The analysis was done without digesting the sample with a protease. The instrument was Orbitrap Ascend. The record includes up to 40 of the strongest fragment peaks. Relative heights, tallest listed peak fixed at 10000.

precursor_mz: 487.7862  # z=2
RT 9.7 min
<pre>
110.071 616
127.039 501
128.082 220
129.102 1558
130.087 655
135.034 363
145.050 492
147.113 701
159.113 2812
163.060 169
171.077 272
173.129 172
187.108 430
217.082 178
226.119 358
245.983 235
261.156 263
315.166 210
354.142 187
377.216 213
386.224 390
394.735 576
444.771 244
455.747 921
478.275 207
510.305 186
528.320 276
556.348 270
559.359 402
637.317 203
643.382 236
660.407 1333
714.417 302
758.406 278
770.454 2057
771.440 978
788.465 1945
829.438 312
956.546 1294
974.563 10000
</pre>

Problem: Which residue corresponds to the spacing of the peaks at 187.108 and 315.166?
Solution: The difference is 128.058, which corresponds to glutamine (Q), residue mass 128.059.

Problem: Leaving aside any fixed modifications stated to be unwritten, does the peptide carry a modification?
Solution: No, there is none to report.

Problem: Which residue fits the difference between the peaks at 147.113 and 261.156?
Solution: The observed gap, 114.043, agrees with the residue mass of asparagine (N), 114.043.

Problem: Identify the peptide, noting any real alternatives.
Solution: SVQTKAVNK
Estimated probability: 0.99

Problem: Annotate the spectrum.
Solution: 974.563 (p), 159.113 (a2), 770.454 (y7-H2O), 788.465 (y7), 129.102 (y1-H2O), 660.407 (y6), 771.440 (y7-NH3), 147.113 (y1), 130.087 (y1-NH3), 394.735 (y7²⁺), 187.108 (b2), 559.359 (y5), 386.224 (y7-NH3²⁺), 714.417 (b7), 261.156 (y2), 643.382 (y6-NH3), 315.166 (b3)

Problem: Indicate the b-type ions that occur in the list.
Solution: b2, b3 and b7.

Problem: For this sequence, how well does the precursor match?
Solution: From the calculated m/z, 487.7851, an error of +2.3 ppm follows.